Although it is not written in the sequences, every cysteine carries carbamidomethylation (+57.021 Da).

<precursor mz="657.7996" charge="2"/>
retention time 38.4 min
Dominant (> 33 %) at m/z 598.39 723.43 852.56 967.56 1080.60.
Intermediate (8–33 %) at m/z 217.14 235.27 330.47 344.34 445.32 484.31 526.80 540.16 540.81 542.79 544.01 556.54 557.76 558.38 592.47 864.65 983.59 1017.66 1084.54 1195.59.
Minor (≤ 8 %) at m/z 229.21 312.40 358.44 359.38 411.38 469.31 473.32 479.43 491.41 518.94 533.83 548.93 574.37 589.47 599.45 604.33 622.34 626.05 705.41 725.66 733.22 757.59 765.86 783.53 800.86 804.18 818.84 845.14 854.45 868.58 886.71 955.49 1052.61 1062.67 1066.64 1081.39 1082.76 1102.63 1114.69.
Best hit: VIEHIMEDLDT
Probability: 99%
Calculated mass: 1313.6173 Da; Error: -24.8 ppm; Share of listed intensity explained: 63%; Bonds covered: 7 of 10; Protein's organism: Homo sapiens; Termini: one end was not made by the enzyme; Order not shown by the fragments: V1-I2, E3-H4, M6-E7
Fragment assignments: 217.14 (y2-H2O), 235.27 (y2), 445.32 (y4-H2O), 479.43 (b4), 484.31 (b8 2+), 540.81 (b9 2+), 592.47 (b5 or y5), 598.39 (b10 2+), 723.43 (y6), 852.56 (b7), 955.49 (y8-H2O), 967.56 (b8), 1062.67 (b9-H2O), 1080.60 (b9), 1084.54 (y9-H2O), 1102.63 (y9), 1195.59 (b10)

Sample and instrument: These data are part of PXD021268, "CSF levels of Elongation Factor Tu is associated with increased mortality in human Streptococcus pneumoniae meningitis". This sample is of Homo sapiens origin. Conditions of this sample: material: cerebrospinal fluid; clinical group: pneumococcal meningitis; time: hospital admission, before antibiotics. Peptides were produced with trypsin as the protease. Mass spectrometer LTQ Orbitrap, fragmentation CID. Fragments were measured at unit resolution, so match them within 0.5 m/z.